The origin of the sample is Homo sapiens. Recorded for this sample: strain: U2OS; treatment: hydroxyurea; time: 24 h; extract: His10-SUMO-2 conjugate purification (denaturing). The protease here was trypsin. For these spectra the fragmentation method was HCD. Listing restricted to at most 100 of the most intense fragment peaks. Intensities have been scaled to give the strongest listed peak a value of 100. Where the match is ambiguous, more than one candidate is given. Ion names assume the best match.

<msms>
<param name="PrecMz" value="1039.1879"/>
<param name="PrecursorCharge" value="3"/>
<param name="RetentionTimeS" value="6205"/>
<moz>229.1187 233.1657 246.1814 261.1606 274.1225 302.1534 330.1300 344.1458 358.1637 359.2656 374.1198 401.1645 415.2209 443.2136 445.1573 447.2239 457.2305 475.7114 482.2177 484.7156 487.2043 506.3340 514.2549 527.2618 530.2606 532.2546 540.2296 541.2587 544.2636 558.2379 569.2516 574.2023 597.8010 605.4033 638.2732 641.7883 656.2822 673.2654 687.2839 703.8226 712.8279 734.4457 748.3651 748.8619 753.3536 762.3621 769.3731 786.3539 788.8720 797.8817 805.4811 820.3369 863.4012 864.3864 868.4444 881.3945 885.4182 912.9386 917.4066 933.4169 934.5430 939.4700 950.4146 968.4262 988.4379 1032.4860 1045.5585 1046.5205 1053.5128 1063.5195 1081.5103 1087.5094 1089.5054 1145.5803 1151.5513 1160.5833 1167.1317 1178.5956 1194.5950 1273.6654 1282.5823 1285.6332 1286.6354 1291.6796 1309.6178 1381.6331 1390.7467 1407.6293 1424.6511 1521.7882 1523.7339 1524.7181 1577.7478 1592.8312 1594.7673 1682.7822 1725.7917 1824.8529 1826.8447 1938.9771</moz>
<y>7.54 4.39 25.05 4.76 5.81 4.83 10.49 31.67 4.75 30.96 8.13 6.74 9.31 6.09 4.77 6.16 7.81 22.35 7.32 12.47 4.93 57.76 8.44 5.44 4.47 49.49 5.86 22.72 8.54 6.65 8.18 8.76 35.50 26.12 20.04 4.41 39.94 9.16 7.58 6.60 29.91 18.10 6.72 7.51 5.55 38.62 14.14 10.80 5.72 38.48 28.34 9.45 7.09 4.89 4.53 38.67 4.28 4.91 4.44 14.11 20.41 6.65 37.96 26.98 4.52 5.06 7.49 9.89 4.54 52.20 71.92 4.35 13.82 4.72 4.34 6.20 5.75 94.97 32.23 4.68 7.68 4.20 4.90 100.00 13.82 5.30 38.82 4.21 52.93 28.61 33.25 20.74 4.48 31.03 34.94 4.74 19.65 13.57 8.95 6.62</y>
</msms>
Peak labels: 229.1187: int LD; 233.1657: int FI-CO; 246.1814: y2; 261.1606: int FI; 274.1225: b2; 302.1534: int VAM; 330.1300: int DDV; 344.1458: int LDD; 358.1637: int LDE; 359.2656: y3; 374.1198: int DEE; 401.1645: int DDVA; 443.2136: int LDDV; 445.1573: int DEEA; 447.2239: int AEVF; 457.2305: int ILDD; 475.7114: b9-H2O^2; 482.2177: b4; 484.7156: b9^2; 487.2043: int LDEE; 506.3340: y4; 532.2546: b10-H2O^2; 541.2587: b10^2; 569.2516: b5; 597.8010: b11^2; 605.4033: y5; 638.2732: b6-H2O; 656.2822: b6; 703.8226: b13-H2O^2; 712.8279: b13^2; 734.4457: y6; 753.3536: b14-H2O^2; 762.3621: b14^2; 788.8720: b15-H2O^2; 797.8817: b15^2; 805.4811: y7; 863.4012: b16^2; 881.3945: b8; 912.9386: b17^2; 950.4146: b9-H2O; 968.4262: b9; 1045.5585: y9-H2O; 1053.5128: a10; 1081.5103: b10; 1160.5833: y10-H2O; 1178.5956: y10; 1194.5950: b11; 1273.6654: y11-H2O; 1291.6796: y11; 1309.6178: b12; 1390.7467: y12; 1407.6293: b13-NH3; 1424.6511: b13; 1521.7882: y13; 1592.8312: y14; 1594.7673: b15; 1725.7917: b16; 1824.8529: b17
Proposed sequence: (carb)-VMAHSSPQSILDDVAMVLDEEAEVFIVK, probability 0.99
Mods: carbamylation on the N-terminus
Formula: C136H219N33O46S2
Theoretical neutral mass: 3114.5253 Da
Share of listed intensity explained: 77%
Bonds covered: 21 of 27
Species: Homo sapiens
Measured neutral mass: 3114.542 Da